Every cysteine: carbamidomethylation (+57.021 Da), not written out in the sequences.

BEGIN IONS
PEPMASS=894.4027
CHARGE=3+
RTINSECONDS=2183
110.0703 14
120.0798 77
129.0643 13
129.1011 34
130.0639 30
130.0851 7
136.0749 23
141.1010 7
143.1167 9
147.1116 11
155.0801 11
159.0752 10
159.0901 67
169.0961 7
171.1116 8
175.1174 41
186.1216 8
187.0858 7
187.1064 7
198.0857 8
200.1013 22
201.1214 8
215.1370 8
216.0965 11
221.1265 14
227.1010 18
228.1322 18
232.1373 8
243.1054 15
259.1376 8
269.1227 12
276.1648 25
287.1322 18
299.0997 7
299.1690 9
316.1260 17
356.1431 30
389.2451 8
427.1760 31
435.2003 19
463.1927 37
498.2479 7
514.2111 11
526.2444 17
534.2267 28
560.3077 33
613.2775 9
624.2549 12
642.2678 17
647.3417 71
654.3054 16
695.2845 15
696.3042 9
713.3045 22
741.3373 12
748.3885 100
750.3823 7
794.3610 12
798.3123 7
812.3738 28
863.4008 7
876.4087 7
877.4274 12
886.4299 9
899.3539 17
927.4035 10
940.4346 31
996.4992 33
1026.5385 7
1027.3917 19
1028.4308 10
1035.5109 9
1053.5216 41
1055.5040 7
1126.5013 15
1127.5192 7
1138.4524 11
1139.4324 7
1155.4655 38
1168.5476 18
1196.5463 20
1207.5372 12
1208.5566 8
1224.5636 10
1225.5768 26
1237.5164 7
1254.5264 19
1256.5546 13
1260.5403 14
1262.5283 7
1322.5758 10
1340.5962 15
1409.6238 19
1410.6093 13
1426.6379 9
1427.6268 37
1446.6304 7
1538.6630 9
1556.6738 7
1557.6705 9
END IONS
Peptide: AGASPEEAVQWESDGNGTFTSGNITR
P(correct): 0.99
PTMs: none
Chemical formula: C112H169N33O44
Calculated monoisotopic mass: 2680.2001 Da
Cleavages seen: 17 of 25
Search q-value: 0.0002
Neutral mass: 2680.186 Da
Residues whose order the peaks leave open: A1-G2, P5-E7, S13-N16, T18-F19, G22-N23
Interpreted peaks: y(7) (748.3885) | F immonium (120.0798) | y(6) (647.3417) | W immonium (159.0901) | y(1) (175.1174) | y(10) (1053.5216) | y(5) (560.3077) | y(9) (996.4992) | internal-PEEA (427.1760) | b(10) (940.4346) | internal-PEE (356.1431) | b(9) (812.3738) | y(2) (276.1648) | b(8) (713.3045) | b(3) (200.1013) | y(14)-NH3 (1409.6238) | internal-PE (227.1010) | internal-VQ (228.1322) | b(4) (287.1322) | b(7) (642.2678) | internal-WE (316.1260) | internal-PEEAV (526.2444) | internal-PEEAVQ (654.3054) | b(11) (1126.5013) | b(8)-H2O (695.2845) | b(2) (129.0643) | b(9)-H2O (794.3610) | b(4)-H2O (269.1227) | b(7)-H2O (624.2549) | internal-GAS (216.0965) | internal-AS (159.0752) | y(13)-NH3 (1322.5758) | y(10)-H2O (1035.5109) | y(14) (1426.6379) | y(15)-NH3 (1538.6630) | internal-AVQ (299.1690) | internal-AV-CO (143.1167) | internal-AV (171.1116) | internal-IT (215.1370) | y(3)-H2O^2+ (186.1216) | y(3) (389.2451) | internal-GAS-H2O (198.0857) | y(2)-NH3 (259.1376)

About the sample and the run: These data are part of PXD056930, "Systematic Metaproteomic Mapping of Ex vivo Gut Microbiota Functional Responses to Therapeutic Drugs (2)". Sample conditions: organism: human gut metagenome; material: feces (ex vivo cultured gut microbiota). Enzyme used for proteolysis: trypsin. Instrument: Orbitrap Exploris 480; fragmentation: HCD.